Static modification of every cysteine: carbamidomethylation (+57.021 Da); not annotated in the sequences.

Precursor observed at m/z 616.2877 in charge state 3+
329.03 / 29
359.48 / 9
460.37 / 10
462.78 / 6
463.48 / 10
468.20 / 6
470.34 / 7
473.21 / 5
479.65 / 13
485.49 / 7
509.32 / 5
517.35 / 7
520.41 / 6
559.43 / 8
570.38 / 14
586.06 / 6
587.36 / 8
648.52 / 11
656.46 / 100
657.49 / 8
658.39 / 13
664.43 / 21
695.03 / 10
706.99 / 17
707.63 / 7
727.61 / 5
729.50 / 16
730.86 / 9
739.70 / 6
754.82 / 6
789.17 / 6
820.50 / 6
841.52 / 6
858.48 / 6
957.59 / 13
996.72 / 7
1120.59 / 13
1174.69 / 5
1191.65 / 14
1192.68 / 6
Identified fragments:
656.46 → y6
329.03 → y6^2
664.43 → y14^2
1191.65 → b13
1120.59 → b12
648.52 → b7
463.48 → b4
460.37 → y4
359.48 → y3
559.43 → y5
657.49 → y6 isotope
587.36 → b13-18^2
1192.68 → b13 isotope
820.50 → b9
520.41 → b5
841.52 → y8
727.61 → y7
Matches:
#1 AYVEGGAGDGENAPVTPSR: 99%
PTMs: none; Molecular formula: C77H119N23O30; Calculated mass: 1845.8493 Da; Error: -4.4 ppm; Cleavages seen: 10 of 18; Observed mass: 1845.841 Da; Stretches of unproven order: A1-E4, G6-A7, G8-D9, G10-E11, P17-R19

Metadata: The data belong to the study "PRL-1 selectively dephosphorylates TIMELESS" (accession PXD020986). This one is from Drosophila melanogaster. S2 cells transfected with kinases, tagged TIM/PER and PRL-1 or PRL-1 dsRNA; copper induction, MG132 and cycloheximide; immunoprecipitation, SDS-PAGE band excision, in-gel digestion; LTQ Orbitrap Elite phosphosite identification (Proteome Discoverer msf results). Experimental condition: strain: S2; material: cells, immunoprecipitated gel band. Proteins were proteolysed with trypsin. Instrument and fragmentation method: LTQ Orbitrap Elite, CID. Expect fragment mass errors of up to 0.5 m/z.